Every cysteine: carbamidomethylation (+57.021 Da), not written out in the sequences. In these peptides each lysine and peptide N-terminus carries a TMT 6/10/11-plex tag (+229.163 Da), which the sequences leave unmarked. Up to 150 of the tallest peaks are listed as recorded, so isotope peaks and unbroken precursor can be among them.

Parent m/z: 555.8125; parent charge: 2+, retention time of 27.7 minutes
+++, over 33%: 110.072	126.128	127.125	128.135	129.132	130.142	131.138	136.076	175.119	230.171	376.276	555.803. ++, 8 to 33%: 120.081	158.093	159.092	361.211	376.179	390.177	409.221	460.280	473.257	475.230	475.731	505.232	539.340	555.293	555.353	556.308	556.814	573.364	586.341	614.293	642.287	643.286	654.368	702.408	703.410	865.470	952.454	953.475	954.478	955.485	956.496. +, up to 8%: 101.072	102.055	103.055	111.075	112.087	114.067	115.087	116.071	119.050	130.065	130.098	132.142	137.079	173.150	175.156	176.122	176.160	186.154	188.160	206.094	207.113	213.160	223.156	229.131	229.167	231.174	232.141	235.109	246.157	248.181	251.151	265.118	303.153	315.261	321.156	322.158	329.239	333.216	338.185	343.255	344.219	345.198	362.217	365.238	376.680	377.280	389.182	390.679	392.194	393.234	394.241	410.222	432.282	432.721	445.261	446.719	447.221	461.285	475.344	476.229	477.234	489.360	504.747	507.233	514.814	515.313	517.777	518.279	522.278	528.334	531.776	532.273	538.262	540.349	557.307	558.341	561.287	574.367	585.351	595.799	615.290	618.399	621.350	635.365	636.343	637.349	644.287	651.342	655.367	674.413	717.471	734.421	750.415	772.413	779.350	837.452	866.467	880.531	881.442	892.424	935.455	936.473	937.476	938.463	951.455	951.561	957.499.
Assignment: MVIEYAR - secure
PTMs: only the fixed ones; Formula: C47[13C]4H84N11[15N]O13S; Monoisotopic mass: 1109.6106 Da; Precursor error: -0.1 ppm; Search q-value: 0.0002; Protein match: Beta-hexosaminidase subunit beta (HEXB, P07686); Residues whose order the peaks leave open: none
Labelled peaks: y1 175.119, y2 246.157, y3 409.221, y4 538.262, y5 651.342, y6 750.415, b1 361.211, b2 460.280, b3 573.364, b4 702.408, b5 865.470, y1-NH3 158.093, y2-NH3 229.131, y3-NH3 392.194, a1 333.216, a2 432.282, a4 674.413, int. IEYA 477.234, immonium E 102.055, immonium R-NH3 112.087, immonium Y 136.076, cleaved tag 230.171, tag reporter 126.128, tag reporter 127.125, tag reporter 128.135, tag reporter 129.132, tag reporter 130.142, tag reporter 131.138, tag reporter 13C 132.142, immonium Y 13C 137.079, y1 13C 176.122, cleaved tag 13C 231.174, b1 13C 362.217, y3 13C 410.222, b2 13C 461.285, b3 13C 574.367, b4 13C 703.410, b5 13C 866.467

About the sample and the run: Source organism: Homo sapiens. The sample: run type: fraction series; material: synovial tissue; mixed groups: rheumatoid arthritis pools and osteoarthritis pools; extract: high pH reversed-phase peptide fraction. Protein digestion was performed with trypsin. Instrument = Q Exactive; fragmentation = HCD.